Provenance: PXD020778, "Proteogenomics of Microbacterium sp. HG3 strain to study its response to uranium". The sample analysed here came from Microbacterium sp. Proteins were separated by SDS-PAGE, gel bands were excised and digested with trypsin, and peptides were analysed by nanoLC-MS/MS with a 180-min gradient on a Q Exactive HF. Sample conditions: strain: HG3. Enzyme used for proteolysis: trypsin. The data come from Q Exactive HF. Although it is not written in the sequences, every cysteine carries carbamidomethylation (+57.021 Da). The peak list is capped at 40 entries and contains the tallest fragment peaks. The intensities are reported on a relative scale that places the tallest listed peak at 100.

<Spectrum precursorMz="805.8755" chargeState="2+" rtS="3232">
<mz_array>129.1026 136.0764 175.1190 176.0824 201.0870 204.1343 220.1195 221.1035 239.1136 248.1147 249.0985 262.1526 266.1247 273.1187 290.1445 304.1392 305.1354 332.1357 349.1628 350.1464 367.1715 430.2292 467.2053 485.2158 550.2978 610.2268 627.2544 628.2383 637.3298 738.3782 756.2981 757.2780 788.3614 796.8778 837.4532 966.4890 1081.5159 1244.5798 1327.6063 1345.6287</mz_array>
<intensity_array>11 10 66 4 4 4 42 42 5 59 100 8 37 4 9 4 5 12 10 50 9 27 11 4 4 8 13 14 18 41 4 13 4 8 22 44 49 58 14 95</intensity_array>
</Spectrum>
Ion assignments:
y1 +R 175.1190
y2 +D 290.1445
y4 +FI 550.2978
y5 +S 637.3298
y6 +T 738.3782
y7 +V 837.4532
y8 +E 966.4890
y9 +D 1081.5159
y10 +Y 1244.5798
y11 +T 1345.6287
b2 +QH 266.1247
b3 +T 367.1715
y2-NH3 273.1187
y11-H2O 1327.6063
b2-H2O 248.1147
b2-NH3 249.0985
b3-H2O 349.1628
b3-NH3 350.1464
b5-H2O 627.2544
b5-NH3 628.2383
b6-H2O 756.2981
b6-NH3 757.2780
p-H2O 2+ 796.8778
internal-HT-H2O 221.1035
internal-HT 239.1136
Y immonium 136.0764
Rank 1: QHTYDEVTSFIDR
ID confidence: confident, 99%
PTMs: none | Molecular formula: C70H103N19O25 | Calculated monoisotopic mass: 1609.7372 Da | Intensity explained: 84% | Bonds covered: 10 of 12 | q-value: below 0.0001 | Order taken from the database: Q1-H2, F10-I11